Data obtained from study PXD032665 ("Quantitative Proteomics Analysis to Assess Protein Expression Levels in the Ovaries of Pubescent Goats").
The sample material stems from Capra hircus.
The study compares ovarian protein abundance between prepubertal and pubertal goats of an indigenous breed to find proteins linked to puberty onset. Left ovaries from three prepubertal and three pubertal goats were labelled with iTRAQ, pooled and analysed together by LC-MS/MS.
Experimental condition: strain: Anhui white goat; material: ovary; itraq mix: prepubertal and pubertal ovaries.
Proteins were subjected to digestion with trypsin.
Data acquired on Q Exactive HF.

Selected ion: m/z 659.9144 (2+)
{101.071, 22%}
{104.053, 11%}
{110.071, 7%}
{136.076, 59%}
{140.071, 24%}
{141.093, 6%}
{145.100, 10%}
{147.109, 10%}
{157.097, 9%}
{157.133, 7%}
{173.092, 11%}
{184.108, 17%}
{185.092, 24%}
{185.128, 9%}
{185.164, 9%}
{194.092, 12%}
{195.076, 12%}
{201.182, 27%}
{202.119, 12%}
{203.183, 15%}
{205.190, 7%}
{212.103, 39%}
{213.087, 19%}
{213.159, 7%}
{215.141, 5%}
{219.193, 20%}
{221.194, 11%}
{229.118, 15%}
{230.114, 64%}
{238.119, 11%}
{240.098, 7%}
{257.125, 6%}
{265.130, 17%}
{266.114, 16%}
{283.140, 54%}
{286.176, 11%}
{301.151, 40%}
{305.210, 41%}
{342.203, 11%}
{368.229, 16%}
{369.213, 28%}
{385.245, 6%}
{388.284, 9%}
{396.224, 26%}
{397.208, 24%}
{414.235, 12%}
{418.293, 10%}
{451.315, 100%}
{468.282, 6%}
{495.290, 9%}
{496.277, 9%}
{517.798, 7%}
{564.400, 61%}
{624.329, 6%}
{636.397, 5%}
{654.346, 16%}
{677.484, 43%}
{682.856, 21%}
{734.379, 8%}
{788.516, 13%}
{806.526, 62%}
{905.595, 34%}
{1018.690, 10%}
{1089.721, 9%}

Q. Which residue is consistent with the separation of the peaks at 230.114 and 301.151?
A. The step is 71.037; alanine (A) has residue mass 71.037 and matches it.

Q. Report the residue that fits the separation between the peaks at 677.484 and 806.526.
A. The spacing comes out at 129.042. That corresponds to glutamate (E), residue mass 129.043.

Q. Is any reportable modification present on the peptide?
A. Yes, record an iTRAQ 8-plex tag on K9.

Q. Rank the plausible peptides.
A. QTALVELLK[iTRAQ8plex] (prob. 99%)

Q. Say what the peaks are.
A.
y1	451.315
b2	230.114
y4	806.526
y2	564.400
b3-H2O	283.140
y3	677.484
tag ion	305.210
b3	301.151
b2-H2O	212.103
y5	905.595
b4-H2O	396.224
b4-NH3	397.208
a1	101.071
b2-NH3	213.087
VE internal	229.118
y4-H2O	788.516
b4	414.235
a2	202.119
TA internal	173.092
LVE internal	342.203
TAL internal	286.176
y6	1018.690
y7	1089.721
LV-CO internal	185.164
AL internal	185.128
b5-NH3	496.277
b5-H2O	495.290
AL-CO internal	157.133
LV internal	213.159
b6-H2O	624.329
TALV internal	385.245

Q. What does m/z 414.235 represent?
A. m/z 414.235: b4, the first 4 residues (QTAL), charge 1+.

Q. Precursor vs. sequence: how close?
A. m/z (calc) = 659.9160; error = -2.4 ppm.

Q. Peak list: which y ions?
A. y1, y2, y3, y4, y5, y6 and y7.

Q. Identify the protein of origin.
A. Albumin (Fragments) (ALB, P85295), residues 72 to 80; it is shared, with other genes numbering 3.